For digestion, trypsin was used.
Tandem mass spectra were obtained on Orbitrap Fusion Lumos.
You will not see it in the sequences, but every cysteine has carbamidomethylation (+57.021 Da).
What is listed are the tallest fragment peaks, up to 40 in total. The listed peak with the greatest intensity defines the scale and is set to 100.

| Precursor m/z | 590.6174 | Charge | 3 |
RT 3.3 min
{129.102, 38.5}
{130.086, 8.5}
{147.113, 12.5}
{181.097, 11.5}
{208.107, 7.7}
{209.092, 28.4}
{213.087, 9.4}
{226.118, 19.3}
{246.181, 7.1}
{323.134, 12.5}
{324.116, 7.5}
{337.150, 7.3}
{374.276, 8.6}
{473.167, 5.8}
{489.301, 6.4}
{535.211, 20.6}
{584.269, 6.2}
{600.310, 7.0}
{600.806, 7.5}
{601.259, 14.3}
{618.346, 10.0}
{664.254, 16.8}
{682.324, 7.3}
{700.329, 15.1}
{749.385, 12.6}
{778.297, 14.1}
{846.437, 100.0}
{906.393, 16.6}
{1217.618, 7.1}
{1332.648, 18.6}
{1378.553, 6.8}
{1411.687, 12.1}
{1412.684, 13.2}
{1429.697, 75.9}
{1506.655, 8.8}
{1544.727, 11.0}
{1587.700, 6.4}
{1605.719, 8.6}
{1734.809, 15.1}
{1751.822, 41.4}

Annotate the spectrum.
  147.113 y1 +K
  246.181 y2 +V
  374.276 y3 +K
  489.301 y4 +D
  618.346 y5 +E
  749.385 y6 +M
  846.437 y7 +P
  1217.618 y10 +ENK
  1332.648 y11 +D
  1429.697 y12 +P
  1544.727 y13 +D
  226.118 b2 +QP
  129.102 y1-H2O
  130.086 y1-NH3
  600.310 y10-H2O++
  1411.687 y12-H2O
  208.107 b2-H2O
  209.092 b2-NH3
  323.134 b3-H2O
  324.116 b3-NH3
  535.211 b5-H2O
  664.254 b6-H2O
  778.297 b7-H2O
  906.393 b8-H2O
  1378.553 b12-H2O
  1506.655 b13-H2O
  1605.719 b14-H2O
  213.087 internal-PD
  473.167 internal-PMED
  584.269 internal-PDENK
  700.329 internal-PMEDKV
  1412.684 y12-H2O isotope

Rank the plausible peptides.
QPDPDENKPMEDKVK - 99%